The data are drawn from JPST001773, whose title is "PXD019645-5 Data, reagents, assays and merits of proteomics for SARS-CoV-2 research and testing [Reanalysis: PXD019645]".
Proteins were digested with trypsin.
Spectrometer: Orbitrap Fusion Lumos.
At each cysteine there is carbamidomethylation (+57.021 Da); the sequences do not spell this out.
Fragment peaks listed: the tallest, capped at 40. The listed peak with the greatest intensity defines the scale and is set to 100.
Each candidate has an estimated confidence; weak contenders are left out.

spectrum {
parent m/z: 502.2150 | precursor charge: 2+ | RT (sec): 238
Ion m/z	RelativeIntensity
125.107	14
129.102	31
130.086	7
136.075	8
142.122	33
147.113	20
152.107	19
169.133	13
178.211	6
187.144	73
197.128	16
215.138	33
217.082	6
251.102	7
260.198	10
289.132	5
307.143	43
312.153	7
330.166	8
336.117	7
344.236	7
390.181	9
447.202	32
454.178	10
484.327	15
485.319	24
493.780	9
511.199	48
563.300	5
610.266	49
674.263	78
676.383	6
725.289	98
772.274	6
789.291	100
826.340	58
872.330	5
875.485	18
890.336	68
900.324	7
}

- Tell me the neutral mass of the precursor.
  M = (m/z − 1.00728) × 2 = 1002.415 Da.

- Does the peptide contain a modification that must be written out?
  Yes. To report: oxidation on M6.

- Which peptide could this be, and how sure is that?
  LTDYGM(ox)CK
Posterior probability: 0.99

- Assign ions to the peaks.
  [(147.113, "y1"), (307.143, "y2"), (454.178, "y3"), (511.199, "y4"), (674.263, "y5"), (789.291, "y6"), (890.336, "y7"), (215.138, "b2"), (330.166, "b3"), (129.102, "y1-H2O"), (130.086, "y1-NH3"), (289.132, "y2-H2O"), (390.181, "y3-CH4SO"), (447.202, "y4-CH4SO"), (610.266, "y5-CH4SO"), (725.289, "y6-CH4SO"), (826.340, "y7-CH4SO"), (872.330, "y7-H2O"), (197.128, "b2-H2O"), (312.153, "b3-H2O"), (187.144, "a2"), (217.082, "internal TD"), (336.117, "internal DYG"), (136.075, "imm(Y)")]

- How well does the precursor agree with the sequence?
  Calculation gives m/z 502.2148, hence an error of +0.4 ppm.

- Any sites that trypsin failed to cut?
  It has none.

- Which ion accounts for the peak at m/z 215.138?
  That peak, m/z 215.138, is b2: the first 2 residues (LT), charge 1+.

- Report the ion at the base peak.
  The peak at m/z 789.291 is assigned to y6, which represents the last 6 residues (DYGMCK), charge 1+.